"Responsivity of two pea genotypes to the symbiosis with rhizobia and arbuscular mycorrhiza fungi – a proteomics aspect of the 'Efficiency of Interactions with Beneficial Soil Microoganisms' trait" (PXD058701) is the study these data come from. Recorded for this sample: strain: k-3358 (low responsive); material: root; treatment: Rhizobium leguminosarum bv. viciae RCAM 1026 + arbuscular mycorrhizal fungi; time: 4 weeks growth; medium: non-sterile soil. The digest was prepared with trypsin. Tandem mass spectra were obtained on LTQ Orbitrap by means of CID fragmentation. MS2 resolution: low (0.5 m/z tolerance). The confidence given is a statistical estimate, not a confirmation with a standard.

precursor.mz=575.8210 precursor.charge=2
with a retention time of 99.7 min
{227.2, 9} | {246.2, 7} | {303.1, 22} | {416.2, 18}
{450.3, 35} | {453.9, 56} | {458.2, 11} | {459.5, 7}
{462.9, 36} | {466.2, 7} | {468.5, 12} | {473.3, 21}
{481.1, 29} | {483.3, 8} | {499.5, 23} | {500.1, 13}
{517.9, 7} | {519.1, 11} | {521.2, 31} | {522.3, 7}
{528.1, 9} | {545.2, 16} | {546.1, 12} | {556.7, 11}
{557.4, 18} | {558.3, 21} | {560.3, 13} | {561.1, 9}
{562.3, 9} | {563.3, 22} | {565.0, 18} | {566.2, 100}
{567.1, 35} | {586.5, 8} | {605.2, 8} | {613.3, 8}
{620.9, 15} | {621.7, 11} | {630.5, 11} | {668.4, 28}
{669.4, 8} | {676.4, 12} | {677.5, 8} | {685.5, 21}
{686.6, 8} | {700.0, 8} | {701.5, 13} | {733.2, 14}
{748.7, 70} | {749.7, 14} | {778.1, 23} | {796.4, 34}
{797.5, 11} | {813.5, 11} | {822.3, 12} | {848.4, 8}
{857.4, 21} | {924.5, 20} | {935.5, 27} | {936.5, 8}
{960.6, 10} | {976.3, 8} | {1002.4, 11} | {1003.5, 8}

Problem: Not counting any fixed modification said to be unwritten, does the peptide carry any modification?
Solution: No modification to report.

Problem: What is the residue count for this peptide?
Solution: A total of 10 residues.

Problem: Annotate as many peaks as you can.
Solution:
- y2, 246.2
- y3, 303.1
- y4, 450.3
- y5, 521.2
- y6, 668.4
- y7, 796.4
- y8, 924.5
- y8++, 462.9
- b2, 227.2
- b4, 483.3
- b6, 701.5
- b7, 848.4
- b4-NH3, 466.2
- b5-NH3, 613.3
- y5 iso1, 522.3
- y6 iso1, 669.4
- y7 iso1, 797.5

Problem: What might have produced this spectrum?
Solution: LLQQFAFGAR - high

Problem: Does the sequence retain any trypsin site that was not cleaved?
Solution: There are none.